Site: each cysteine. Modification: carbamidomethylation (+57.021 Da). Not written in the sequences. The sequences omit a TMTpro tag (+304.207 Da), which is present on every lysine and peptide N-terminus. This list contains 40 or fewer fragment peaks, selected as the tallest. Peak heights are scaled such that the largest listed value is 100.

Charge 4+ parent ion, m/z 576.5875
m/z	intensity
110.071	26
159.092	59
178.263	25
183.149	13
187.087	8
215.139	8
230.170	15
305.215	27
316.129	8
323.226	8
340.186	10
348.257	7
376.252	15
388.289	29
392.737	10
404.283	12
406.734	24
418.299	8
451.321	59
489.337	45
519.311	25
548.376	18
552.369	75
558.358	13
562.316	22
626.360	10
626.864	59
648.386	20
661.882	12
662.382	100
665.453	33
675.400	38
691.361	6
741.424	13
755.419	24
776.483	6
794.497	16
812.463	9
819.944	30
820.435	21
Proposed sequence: VDWDKAWEITK (very high, 99%)
Calculated monoisotopic mass: 2302.3143 Da
Error: +2.9 ppm
Backbone bonds with an ion: 8 of 10
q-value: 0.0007
Protein match: Glycogen phosphorylase, brain form (Pygb, Q8CI94)
Measured neutral mass: 2302.321 Da
Fragment matches: 159.09 = Imm-W, 215.14 = IT internal, 305.22 = intact tag, 316.13 = WE internal, 404.28 = b1+, 451.32 = y1+, 519.31 = b2+, 552.37 = y2+, 626.86 = b5++, 662.38 = b6++, 665.45 = y3+, 755.42 = b7++, 776.48 = y4-H2O+, 794.50 = y4+, 819.94 = b8++

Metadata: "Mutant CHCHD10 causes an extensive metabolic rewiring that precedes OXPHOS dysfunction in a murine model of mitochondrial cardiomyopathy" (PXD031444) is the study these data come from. The sample analysed here came from Mus musculus. Recorded for this sample: material: heart. The proteins underwent trypsin digestion. Spectra were recorded on Orbitrap Fusion Lumos using HCD fragmentation.